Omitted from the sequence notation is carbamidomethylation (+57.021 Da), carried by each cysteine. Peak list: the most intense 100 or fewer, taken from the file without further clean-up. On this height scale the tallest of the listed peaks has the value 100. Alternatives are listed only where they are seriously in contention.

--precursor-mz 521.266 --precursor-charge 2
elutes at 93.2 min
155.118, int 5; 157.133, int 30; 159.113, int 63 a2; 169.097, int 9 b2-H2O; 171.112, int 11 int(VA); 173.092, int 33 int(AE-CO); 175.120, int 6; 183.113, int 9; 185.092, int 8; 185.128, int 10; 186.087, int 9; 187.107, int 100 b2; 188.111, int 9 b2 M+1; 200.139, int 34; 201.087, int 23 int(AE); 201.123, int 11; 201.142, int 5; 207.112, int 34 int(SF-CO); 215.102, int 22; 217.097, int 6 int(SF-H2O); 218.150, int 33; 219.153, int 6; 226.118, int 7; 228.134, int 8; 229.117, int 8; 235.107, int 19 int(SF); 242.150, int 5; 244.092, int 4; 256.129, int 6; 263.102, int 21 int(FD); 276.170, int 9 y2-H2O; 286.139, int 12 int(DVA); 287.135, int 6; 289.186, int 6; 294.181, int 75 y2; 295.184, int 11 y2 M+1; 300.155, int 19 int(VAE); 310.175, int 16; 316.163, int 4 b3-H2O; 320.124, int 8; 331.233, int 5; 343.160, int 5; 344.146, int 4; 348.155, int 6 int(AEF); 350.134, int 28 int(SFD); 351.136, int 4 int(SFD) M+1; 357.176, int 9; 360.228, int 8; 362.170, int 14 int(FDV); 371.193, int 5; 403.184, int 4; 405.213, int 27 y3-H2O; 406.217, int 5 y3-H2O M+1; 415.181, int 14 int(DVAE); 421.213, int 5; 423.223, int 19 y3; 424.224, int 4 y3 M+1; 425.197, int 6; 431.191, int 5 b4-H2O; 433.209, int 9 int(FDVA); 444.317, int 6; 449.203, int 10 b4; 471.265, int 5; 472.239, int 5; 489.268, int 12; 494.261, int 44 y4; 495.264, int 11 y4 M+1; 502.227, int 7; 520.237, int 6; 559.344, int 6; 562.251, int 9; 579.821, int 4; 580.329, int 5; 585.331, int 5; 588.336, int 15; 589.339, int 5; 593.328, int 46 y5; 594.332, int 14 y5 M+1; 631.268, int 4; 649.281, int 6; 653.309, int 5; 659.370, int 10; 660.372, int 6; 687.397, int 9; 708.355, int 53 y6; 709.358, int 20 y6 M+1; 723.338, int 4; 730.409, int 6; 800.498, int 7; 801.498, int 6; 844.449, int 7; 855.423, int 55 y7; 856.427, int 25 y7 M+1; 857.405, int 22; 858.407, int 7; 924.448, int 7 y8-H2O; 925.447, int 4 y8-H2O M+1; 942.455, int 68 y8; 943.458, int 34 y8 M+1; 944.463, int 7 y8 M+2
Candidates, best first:
#1 VSFDVAEFK 0.99
PTMs: none | Molecular formula: C49H72N10O15 | Calculated monoisotopic mass: 1040.5179 Da | Intensity explained: 66% | Organism: Ruegeria pomeroyi
Probably co-isolated: DVTTAEVNAAVEAAAK, charge 3, m/z 520.60; its peaks: b2 215.102, y2 218.150, y3 289.186, y5 489.268, y6 588.336, y7 659.370, y8 730.409, y9 844.449

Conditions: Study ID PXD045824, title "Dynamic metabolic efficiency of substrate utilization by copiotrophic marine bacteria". Organisms in this study: Alteromonas macleodii and Ruegeria pomeroyi DSS-3. Conditions of this sample: strain: DSS-3; material: cells; medium: acetate. Protease: trypsin. The measurements were made on Orbitrap Fusion.